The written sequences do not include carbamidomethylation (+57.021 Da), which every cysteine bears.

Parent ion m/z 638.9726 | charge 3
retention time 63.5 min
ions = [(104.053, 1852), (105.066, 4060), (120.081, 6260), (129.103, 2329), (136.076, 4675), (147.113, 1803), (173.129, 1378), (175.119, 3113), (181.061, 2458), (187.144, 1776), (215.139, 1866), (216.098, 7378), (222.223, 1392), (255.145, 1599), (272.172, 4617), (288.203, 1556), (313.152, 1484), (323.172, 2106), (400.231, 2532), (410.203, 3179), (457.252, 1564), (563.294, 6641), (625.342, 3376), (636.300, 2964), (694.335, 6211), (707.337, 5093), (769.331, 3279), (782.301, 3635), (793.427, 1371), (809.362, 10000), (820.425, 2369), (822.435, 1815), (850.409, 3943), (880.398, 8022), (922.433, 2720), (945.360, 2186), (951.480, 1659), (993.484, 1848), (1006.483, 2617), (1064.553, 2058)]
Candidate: SQPPQSPEALADMYQPR (99%)
Elemental formula: C82H127N23O28S
Monoisotopic mass: 1913.8942 Da
Precursor error: +0.9 ppm
Cleavages seen: 11 of 16
Source protein: Fermitin family homolog 1 (FERMT1, Q9BQL6)
Position in protein: 222-238
Organism: Homo sapiens
Neutral mass: 1913.896 Da
Assigned peaks:
M immonium 104.05
Y immonium 136.08
y1 175.12
b2 216.10
y2-17 255.15
y2 272.17
b3 313.15
int QPP 323.17
y3 400.23
b4 410.20
y4 563.29
int PPQSPE 636.30
y5 694.34
y6 809.36
y15^2 850.41
y7 880.40
b9 922.43
y8 993.48

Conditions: The sample was taken from Homo sapiens. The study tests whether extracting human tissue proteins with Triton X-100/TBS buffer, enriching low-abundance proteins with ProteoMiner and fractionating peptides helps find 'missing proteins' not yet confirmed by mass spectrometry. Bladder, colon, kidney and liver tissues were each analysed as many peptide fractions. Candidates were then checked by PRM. Experimental condition: material: bladder tissue; method: LC-MS/MS, Q Exactive HF. Fragmentation used: HCD.